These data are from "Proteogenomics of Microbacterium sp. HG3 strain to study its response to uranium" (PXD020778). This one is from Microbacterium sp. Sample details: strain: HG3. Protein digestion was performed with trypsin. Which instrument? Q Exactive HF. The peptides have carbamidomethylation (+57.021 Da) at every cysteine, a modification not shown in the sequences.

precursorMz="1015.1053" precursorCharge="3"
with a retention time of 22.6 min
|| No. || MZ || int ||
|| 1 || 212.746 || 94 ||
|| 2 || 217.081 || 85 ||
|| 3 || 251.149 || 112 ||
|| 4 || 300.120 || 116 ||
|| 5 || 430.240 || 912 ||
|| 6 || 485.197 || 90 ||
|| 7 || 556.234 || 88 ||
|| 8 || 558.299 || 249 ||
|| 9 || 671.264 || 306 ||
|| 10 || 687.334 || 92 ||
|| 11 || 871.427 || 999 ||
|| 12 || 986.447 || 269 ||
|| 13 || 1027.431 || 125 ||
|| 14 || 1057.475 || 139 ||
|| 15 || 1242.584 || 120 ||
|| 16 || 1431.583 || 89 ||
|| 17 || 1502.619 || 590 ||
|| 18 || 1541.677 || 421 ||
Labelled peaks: 430.24 y4 | 558.30 y6 | 687.33 y7 | 871.43 y9 | 986.45 y10 | 1057.48 y11 | 1541.68 y16 | 251.15 b2 | 1027.43 b10 | 1431.58 b14 | 1502.62 b15 | 217.08 internal-SE | 300.12 internal-PSD | 485.20 internal-PSDGQ | 556.23 internal-PSDGQA
Sequence: HIAASDSETDTSTDAPSDGQADPSEGAPTGR (confidence 0.90)
Modifications: none; Precursor error: +0.6 ppm; Share of listed intensity explained: 89%; Cleavages seen: 10 of 30; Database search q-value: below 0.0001; Precursor neutral mass: 3042.294 Da; Order taken from the database: H1-I2, A3-D10, T11-D14, P16-Q20, P23-S24, G26-A27, P28-R31